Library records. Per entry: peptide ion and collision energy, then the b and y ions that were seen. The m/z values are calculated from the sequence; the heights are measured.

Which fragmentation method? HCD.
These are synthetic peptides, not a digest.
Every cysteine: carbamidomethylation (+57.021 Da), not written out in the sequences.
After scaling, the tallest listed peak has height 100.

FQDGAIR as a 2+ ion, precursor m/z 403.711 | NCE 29
175.1190 <15> <y1>
276.1343 <9> <b2>
288.2030 <7> <y2>
330.1772 <1> <y6++>
359.2401 <2> <y3>
391.1612 <1> <b3>
416.2616 <47> <y4>
531.2885 <100> <y5>
659.3471 <31> <y6>

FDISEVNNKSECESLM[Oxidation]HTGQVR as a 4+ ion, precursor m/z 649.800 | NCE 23
175.1190 <3> <y1>
263.1026 <38> <b2>
349.1906 <2> <y6++>
376.1867 <9> <b3>
445.2044 <3> <y11+++>
463.2187 <3> <b4>
522.7664 <3> <y9++>
587.2877 <1> <y10++>
592.2613 <3> <b5>
635.9562 <14> <y16+++>
668.9791 <22> <y17+++>
697.3740 <2> <y6>
711.9932 <20> <y18+++>
731.8243 <2> <y12++>
741.0039 <100> <y19+++>
775.3403 <3> <y13++>
778.6986 <83> <y20+++>
817.0409 <32> <y21+++>
839.3878 <2> <y14++>
844.4094 <3> <y7>

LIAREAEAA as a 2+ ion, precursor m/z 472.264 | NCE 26
161.0921 <46> <y2>
227.1754 <36> <b2>
290.1347 <3> <y3>
327.7003 <2> <b6++>
392.2216 <31> <b7++>
427.7402 <35> <b8++>
454.3136 <4> <b4>
646.3155 <5> <y6>
654.3933 <16> <b6>
717.3526 <100> <y7>
783.4359 <97> <b7>
830.4366 <8> <y8>
854.4730 <31> <b8>

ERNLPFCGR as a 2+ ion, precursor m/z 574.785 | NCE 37
175.1190 <74> <y1>
232.1404 <16> <y2>
286.1510 <14> <b2>
318.6497 <13> <y5++>
392.1711 <10> <y3>
400.1939 <24> <b3>
510.2638 <62> <y8++>
513.2780 <28> <b4>
539.2395 <13> <y4>
636.2922 <100> <y5>
749.3763 <24> <y6>
757.3992 <25> <b6>
863.4193 <52> <y7>

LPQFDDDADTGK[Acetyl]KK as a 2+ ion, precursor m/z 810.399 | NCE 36
147.1128 <10> <y1>
211.1441 <32> <b2>
275.2078 <32> <y2>
339.2027 <24> <b3>
445.3133 <10> <y3>
486.2711 <6> <b4>
502.3347 <36> <y4>
603.3824 <100> <y5>
718.4094 <24> <y6>
753.8572 <46> <y13++>
789.4465 <32> <y7>
904.4734 <30> <y8>
1019.5004 <36> <y9>
1134.5273 <56> <y10>
1281.5957 <79> <y11>
1409.6543 <10> <y12>

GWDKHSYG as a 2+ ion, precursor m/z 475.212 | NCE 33
239.1026 <41> <y2>
244.1080 <74> <b2>
312.6481 <19> <b5++>
326.1347 <5> <y3>
353.6614 <7> <y6++>
356.1641 <29> <b6++>
359.1350 <11> <b3>
437.6957 <15> <b7++>
446.7010 <19> <y7++>
463.1936 <59> <y4>
487.2299 <3> <b4>
591.2885 <28> <y5>
624.2889 <8> <b5>
706.3155 <100> <y6>
711.3209 <45> <b6>

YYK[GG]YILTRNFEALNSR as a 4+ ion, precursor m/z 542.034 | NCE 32
175.1190 <8> <y1>
245.1426 <3> <y4++>
262.1510 <7> <y2>
327.1339 <10> <b2>
376.1939 <55> <y3>
489.2780 <28> <y4>
553.7887 <4> <y9++>
560.3151 <38> <y5>
569.2719 <17> <b3>
604.3126 <51> <y10++>
660.8546 <100> <y11++>
665.3511 <5> <b9++>
689.3577 <4> <y6>
717.3966 <19> <y12++>
732.3351 <16> <b4>
738.8853 <2> <b10++>
798.9283 <8> <y13++>
803.4066 <5> <b11++>
838.9252 <3> <b12++>
845.4192 <12> <b5>